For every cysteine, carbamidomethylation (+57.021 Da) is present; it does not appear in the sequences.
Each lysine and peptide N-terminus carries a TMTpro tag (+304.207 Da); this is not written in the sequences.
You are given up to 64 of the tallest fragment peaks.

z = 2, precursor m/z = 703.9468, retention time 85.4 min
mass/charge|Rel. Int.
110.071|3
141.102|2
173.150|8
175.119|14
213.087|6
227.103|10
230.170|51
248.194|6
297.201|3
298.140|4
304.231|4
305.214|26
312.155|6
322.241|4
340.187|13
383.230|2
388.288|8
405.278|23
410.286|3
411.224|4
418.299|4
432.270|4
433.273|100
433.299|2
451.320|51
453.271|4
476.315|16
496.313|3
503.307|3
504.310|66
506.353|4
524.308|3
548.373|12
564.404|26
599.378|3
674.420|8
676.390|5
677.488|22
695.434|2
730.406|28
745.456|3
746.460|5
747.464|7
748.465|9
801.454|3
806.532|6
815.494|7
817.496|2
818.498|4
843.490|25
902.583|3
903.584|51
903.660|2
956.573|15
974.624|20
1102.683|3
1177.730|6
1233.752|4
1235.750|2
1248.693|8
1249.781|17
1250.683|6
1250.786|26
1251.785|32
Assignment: QAPELLK
ID confidence: near certain, 99%
Elemental formula: C52[13C]14H113N11[15N]4O17
Calculated monoisotopic mass: 1405.8790 Da
Error: +0.0 ppm
Explained intensity: 62%
Backbone bonds with an ion: 6 of 6
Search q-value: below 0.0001
Source protein: Olfactomedin-like protein 2A (OLFML2A, Q68BL7)
Residues: 112-118
Taxon: Homo sapiens
Marked peaks: 227.10 int PE, 298.14 int APE, 305.21 cleaved tag, 340.19 int PEL, 405.28 a1, 411.22 int APEL, 433.27 b1, 451.32 y1, 453.27 int PELL, 476.32 a2, 504.31 b2, 564.40 y2, 677.49 y3, 695.43 p-NH3++, 730.41 b4, 806.53 y4, 815.49 a5, 843.49 b5, 903.58 y5, 956.57 b6, 974.62 y6

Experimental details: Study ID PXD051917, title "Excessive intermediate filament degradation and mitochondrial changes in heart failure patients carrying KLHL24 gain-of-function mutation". This sample is of Homo sapiens origin. Proteins were proteolysed with trypsin. Run on Orbitrap Exploris 480, fragmented with HCD.